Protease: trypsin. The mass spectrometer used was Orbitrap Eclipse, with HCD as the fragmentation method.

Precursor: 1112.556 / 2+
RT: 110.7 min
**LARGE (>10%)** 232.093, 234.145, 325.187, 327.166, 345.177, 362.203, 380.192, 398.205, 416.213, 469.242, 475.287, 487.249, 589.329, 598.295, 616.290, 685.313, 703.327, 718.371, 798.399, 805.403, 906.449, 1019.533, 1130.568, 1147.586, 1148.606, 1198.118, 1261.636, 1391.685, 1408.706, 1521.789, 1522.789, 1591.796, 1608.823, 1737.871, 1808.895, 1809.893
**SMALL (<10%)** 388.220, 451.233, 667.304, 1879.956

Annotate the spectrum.
y12 1408.706, y8 906.449, y14 1608.823, y11 1261.636, y7 805.403, y9 1019.533, y5 589.329, b5-18 398.205, y2 234.145, y13 M+1 1522.789, y16 M+1 1809.893, y15 1737.871, b8-18 685.313, b5 416.213, b9-18 798.399, y16 1808.895, y3 362.203, b6-18 469.242, y13 1521.789, y10 1147.586, b4 345.177, b8 703.327, b3 232.093, b7 616.290, b4-18 327.166, y6 718.371, y4 475.287, b6 487.249, y12-17 1391.685, y10-17 1130.568, y14-17 1591.796, a5 388.220, y17 1879.956

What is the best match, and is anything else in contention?
SGSLAAESIFNQLTSENLQSK
Estimated confidence: firm
Other possibilities: none close

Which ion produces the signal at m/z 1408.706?
That peak, m/z 1408.706, is y12: the last 12 residues (FNQLTSENLQSK), charge 1+.

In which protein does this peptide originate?
Electron transfer flavoprotein-ubiquinone oxidoreductase (Etfdh, A0A8C2N3Y3), residues 406 to 426 (not unique: other genes encoding it, 1).

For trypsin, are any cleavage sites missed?
Count: 0.